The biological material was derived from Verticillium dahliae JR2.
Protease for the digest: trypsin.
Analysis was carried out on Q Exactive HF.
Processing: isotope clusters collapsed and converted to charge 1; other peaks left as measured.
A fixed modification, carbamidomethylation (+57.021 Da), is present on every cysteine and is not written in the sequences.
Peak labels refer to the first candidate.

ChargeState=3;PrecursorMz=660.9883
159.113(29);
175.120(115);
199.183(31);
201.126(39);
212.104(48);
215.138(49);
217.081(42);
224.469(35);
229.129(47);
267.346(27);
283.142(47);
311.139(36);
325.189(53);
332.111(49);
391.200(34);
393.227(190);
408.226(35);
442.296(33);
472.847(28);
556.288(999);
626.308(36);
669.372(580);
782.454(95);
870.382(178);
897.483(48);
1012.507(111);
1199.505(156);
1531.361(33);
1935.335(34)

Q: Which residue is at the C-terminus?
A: Arginine [R].

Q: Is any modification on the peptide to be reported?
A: No, there is none to report.

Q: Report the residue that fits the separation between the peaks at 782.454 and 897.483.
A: The distance between the peaks is 115.029, which fits the residue mass of aspartate (D), 115.027.

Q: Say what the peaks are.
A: 175.120 [y1 +R]; 393.227 [y3 +FA]; 556.288 [y4 +Y]; 669.372 [y5 +I]; 782.454 [y6 +L]; 897.483 [y7 +D]; 1012.507 [y8 +D]; 283.142 [b3 +APN]; 626.308 [b6 +LTE]; 870.382 [b8 +DE]; 1199.505 [b11 +VDD]; 229.129 [y2-NH3]; 212.104 [internal-PN]; 215.138 [internal-LT]; 311.139 [internal-YF]; 325.189 [internal-PNL]

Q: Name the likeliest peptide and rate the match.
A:
1. APNLTEDEVDDLIYFAR: confident

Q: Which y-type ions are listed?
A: y1, y3, y4, y5, y6, y7 and y8.